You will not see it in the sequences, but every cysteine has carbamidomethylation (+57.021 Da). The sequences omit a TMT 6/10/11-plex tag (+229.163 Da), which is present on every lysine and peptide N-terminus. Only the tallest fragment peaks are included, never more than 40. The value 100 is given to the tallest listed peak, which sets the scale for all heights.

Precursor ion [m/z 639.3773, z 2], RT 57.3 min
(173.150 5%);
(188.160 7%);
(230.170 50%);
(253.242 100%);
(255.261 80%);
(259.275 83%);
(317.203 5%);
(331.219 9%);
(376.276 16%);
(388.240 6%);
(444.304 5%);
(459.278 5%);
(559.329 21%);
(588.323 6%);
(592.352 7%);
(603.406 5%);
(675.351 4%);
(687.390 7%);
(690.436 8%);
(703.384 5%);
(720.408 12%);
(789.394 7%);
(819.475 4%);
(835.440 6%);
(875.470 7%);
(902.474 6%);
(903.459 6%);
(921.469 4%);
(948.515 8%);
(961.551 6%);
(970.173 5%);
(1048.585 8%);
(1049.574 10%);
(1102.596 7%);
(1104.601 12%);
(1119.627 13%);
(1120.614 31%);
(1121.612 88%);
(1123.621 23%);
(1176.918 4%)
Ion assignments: y(1) +K (376.28); y(3) +NL (603.41); y(4) +S (690.44); y(5) +E (819.48); y(7) +AA (961.55); b(1) +S (317.20); b(2) +A (388.24); b(3) +A (459.28); b(4) +E (588.32); b(5) +S (675.35); b(6) +N (789.39); b(7) +L (902.47); whole tag (230.17)
Peptide call: SAAESNLK 90%
Share of listed intensity explained: 18%; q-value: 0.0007; Protein: aldehyde dehydrogenase (NAD(+)) (MGAL_10B044664, A0A8B6CHV9); Observed mass: 1276.740 Da

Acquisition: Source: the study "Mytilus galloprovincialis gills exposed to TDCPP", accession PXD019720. The specimen is from Mytilus galloprovincialis. Experimental condition: run type: fraction series; material: gills; mixed conditions: control, solvent control (acetone) and TDCPP 10 µg/L at 7 and 28 days; extract: high pH reversed-phase peptide fraction; fraction: fraction 3. Proteins were digested with trypsin. The measurements were made on LTQ Orbitrap Elite.